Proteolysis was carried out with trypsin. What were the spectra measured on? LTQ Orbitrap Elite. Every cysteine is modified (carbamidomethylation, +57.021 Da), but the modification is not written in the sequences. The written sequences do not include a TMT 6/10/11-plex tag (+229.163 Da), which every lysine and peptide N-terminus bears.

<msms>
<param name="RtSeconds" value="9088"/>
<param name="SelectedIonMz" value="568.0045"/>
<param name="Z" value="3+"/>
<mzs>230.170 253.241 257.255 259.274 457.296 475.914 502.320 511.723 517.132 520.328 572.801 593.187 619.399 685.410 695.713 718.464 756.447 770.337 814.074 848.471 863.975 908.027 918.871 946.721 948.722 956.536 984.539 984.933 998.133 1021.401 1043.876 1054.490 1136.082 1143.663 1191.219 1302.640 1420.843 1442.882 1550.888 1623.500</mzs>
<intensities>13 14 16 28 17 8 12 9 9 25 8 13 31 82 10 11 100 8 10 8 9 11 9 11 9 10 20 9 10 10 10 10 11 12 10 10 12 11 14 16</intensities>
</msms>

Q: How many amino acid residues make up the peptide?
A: Length: 12 residues.

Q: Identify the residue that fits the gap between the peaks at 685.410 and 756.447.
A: The step is 71.037; alanine (A) has residue mass 71.037 and matches it.

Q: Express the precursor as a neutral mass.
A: 1700.992 Da, which is the difference m/z − 1.00728 multiplied by 3.

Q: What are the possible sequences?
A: NLLDAPMVVGSK
Probability correct: 0.99

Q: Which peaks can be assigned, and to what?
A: 230.17: tag ion | 457.30: b2 | 502.32: y3-H2O | 520.33: y3 | 619.40: y4 | 685.41: b4 | 718.46: y5 | 756.45: b5 | 984.54: b7

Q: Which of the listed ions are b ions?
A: b2, b4, b5 and b7.

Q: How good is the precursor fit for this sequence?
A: The calculated m/z is 568.0040, so the error is +0.9 ppm.